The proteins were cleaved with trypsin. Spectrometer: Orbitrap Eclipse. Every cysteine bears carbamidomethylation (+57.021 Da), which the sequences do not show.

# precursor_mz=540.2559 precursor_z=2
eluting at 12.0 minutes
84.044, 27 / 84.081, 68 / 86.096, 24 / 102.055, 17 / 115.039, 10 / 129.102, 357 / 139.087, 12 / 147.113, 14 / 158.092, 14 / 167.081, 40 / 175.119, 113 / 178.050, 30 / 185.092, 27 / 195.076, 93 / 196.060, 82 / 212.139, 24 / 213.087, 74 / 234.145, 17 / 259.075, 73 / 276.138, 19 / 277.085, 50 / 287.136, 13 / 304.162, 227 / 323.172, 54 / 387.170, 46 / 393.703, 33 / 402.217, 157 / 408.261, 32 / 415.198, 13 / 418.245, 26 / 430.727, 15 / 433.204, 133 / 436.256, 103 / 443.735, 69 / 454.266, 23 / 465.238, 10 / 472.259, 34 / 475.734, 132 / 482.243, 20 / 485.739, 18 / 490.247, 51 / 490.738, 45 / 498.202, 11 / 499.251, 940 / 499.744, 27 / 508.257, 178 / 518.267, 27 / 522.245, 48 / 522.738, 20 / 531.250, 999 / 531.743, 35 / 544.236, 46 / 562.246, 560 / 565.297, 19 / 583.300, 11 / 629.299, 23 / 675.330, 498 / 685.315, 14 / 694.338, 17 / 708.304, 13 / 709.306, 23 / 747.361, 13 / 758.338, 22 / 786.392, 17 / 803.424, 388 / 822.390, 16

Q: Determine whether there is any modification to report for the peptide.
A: Yes, modified as follows: oxidation on M2.

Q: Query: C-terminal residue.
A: Arginine, symbol R.

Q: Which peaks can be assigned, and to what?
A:
84.044  imm E-H2O
84.081  imm K-NH3
86.096  imm L/I
102.055  a1
158.092  y1-NH3
175.119  y1
213.087  b2-CH4SO
259.075  b2-H2O
276.138  int. M[Oxidation]K
277.085  b2
287.136  y2-NH3
304.162  y2
387.170  b3-H2O
393.703  y6-NH3 2+
402.217  y6 2+
415.198  y3-H2O
433.204  y3
443.735  y7-CH4SO 2+
454.266  b4-CH4SO
475.734  y7 2+
508.257  p-CH4SO 2+
518.267  b4
531.250  p-H2O 2+
531.743  p-NH3 2+
544.236  y4-H2O
562.246  y4
629.299  b5-H2O
675.330  y5
758.338  b6-H2O
803.424  y6

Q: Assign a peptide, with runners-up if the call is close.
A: EM[Oxidation]KIEEER (99%)

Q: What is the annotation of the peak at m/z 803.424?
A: The annotation at m/z 803.424 is y6, which stands for the last 6 residues (KIEEER), charge 1+.

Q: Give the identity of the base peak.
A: Ion p-H2O 2+ is the peak at m/z 531.250: the whole peptide after loss of water.

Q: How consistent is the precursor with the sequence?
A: The m/z should be 540.2555 in theory, so the error is +0.7 ppm.